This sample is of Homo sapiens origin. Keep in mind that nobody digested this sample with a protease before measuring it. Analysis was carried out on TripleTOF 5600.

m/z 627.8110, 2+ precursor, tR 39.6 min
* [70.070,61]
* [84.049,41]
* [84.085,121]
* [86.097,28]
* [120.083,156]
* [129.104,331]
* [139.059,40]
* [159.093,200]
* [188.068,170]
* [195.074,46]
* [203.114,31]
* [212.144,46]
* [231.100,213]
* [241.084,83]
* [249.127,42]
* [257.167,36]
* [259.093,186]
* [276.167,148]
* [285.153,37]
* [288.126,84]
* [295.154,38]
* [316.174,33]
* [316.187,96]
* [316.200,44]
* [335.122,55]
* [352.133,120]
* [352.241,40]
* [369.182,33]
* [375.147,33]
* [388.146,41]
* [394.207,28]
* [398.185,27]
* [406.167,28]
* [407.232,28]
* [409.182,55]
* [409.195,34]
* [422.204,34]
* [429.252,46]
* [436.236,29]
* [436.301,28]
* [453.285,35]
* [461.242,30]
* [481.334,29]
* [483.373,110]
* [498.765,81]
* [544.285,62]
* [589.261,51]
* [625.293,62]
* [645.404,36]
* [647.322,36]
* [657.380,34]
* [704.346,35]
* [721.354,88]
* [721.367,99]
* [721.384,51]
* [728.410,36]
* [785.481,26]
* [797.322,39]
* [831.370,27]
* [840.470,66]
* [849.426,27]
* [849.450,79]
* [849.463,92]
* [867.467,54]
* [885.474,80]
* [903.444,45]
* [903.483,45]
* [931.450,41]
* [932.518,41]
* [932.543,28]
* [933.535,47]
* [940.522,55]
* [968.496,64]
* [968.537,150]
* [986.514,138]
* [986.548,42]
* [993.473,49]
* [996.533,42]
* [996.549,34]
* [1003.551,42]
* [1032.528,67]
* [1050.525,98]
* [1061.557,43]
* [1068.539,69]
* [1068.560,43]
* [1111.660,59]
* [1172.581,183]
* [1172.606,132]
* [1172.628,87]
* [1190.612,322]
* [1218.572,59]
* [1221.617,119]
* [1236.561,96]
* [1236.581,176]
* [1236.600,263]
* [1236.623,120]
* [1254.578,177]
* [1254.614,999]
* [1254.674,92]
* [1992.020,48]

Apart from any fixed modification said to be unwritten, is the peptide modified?
Yes. Modification(s): oxidation on M8.

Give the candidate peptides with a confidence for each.
EEFKLKQM(+15.99)W
ID confidence: 99%
Could also be: nothing close

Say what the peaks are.
352.133 -> y2, 721.367 -> y5, 849.463 -> y6, 996.533 -> y7, 498.765 -> y7++, 259.093 -> b2, 406.167 -> b3, 903.483 -> b7, 1050.525 -> b8, 544.285 -> y4-CH4SO, 704.346 -> y5-NH3, 241.084 -> b2-H2O, 388.146 -> b3-H2O, 885.474 -> b7-H2O, 1032.528 -> b8-H2O, 231.100 -> a2, 1254.614 -> p, 86.097 -> imm L/I, 120.083 -> imm F, 159.093 -> imm W

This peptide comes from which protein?
Isocitrate dehydrogenase [NADP] cytoplasmic (IDH1, O75874), residues 84 to 92.

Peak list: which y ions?
y2, y5, y6 and y7.

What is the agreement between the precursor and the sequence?
Error -3.2 ppm vs. calculated m/z 627.8130.